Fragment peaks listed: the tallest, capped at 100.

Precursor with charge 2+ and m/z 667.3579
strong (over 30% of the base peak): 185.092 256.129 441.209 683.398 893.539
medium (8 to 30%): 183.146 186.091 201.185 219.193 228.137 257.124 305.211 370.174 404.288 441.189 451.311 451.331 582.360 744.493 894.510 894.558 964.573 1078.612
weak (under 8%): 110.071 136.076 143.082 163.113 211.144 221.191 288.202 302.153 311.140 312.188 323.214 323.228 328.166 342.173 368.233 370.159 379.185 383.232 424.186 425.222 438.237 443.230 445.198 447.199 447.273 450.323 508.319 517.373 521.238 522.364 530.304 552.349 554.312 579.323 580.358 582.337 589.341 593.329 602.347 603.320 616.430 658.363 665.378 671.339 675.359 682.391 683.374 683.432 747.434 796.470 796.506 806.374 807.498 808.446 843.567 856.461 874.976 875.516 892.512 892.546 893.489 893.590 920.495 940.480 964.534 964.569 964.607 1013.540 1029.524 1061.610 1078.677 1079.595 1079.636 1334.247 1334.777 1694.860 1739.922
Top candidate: [Acetyl]-AAANAPITMK[iTRAQ8plex] (very high)
PTMs: acetylation on the N-terminus and an iTRAQ 8-plex tag on K10
Calculated mass: 1332.7378 Da
Precursor mass error: -27.4 ppm
Bond coverage: 8 of 9
Observed mass: 1332.701 Da
Order not shown by the fragments: A1-A2
What each peak is: [(893.539, "y5"), (185.092, "b2"), (441.209, "b5"), (256.129, "b3"), (683.398, "y3"), (257.124, "int(AAN)"), (370.174, "b4"), (451.311, "y1"), (894.558, "y5 M+1"), (228.137, "a3"), (186.091, "int(AN)"), (305.211, "intact tag"), (582.360, "y2"), (183.146, "int(PI-CO)"), (1078.612, "y7"), (964.573, "y6"), (447.273, "y5(2+)"), (312.188, "int(PIT)"), (211.144, "int(PI)"), (328.166, "int(AANA)"), (143.082, "int(AA)"), (424.186, "b5-NH3"), (796.506, "y4"), (875.516, "y5-H2O"), (443.230, "int(PITM)"), (342.173, "a4"), (658.363, "precursor-H2O(2+)"), (602.347, "y9-NH3(2+)"), (383.232, "int(APIT)"), (665.378, "y3-H2O"), (521.238, "b6-NH3"), (1061.610, "y7-NH3")]

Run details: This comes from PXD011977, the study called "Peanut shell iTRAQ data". This one is from Arachis hypogaea. Conditions of this sample: run type: fraction series; material: shell; extract: high-pH reversed-phase peptide fraction; itraq channels: mixed treatment conditions. Proteins were proteolysed with trypsin. Spectra from TripleTOF 5600.